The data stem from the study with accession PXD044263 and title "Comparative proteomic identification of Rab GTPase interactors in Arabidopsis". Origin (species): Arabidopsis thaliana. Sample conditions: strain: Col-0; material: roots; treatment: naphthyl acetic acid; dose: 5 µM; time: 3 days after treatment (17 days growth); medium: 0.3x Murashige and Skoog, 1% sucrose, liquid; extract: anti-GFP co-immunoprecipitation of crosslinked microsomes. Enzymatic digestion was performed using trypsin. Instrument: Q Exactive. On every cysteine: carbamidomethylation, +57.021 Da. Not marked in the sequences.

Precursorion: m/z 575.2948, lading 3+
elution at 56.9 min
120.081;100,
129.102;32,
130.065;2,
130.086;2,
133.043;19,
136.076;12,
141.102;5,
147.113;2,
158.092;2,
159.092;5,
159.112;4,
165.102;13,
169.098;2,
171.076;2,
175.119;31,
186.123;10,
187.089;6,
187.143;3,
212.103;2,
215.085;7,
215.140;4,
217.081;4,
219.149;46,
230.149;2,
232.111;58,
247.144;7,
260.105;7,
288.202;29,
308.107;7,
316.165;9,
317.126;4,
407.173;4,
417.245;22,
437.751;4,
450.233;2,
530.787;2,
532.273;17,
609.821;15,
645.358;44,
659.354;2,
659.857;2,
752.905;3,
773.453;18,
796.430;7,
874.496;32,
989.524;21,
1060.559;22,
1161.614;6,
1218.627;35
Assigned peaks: 175.119 -> y1, 288.202 -> y2, 417.245 -> y3, 532.273 -> y4, 645.358 -> y5, 773.453 -> y6, 874.496 -> y7, 437.751 -> y7 2+, 989.524 -> y8, 1060.559 -> y9, 530.787 -> y9 2+, 1161.614 -> y10, 1218.627 -> y11, 609.821 -> y11 2+, 659.354 -> y12 2+, 247.144 -> b2, 407.173 -> b3, 158.092 -> y1-NH3, 219.149 -> a2, 217.081 -> internal DT, 230.149 -> internal TK, 232.111 -> internal CV-CO, 260.105 -> internal CV, 308.107 -> internal FC, 317.126 -> internal CVG, 120.081 -> immonium F, 133.043 -> immonium C(cam), 659.857 -> y12 2+ isotope
Best match: VFCVGTADTKLDELR
Probability correct: 0.99
Formula: C74H122N20O25S
Calculated monoisotopic mass: 1722.8611 Da
Precursor error: +0.9 ppm
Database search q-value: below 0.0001
Protein match: AT5G66420 protein (At5g66420, Q9FJZ7)
Precursor neutral mass: 1722.863 Da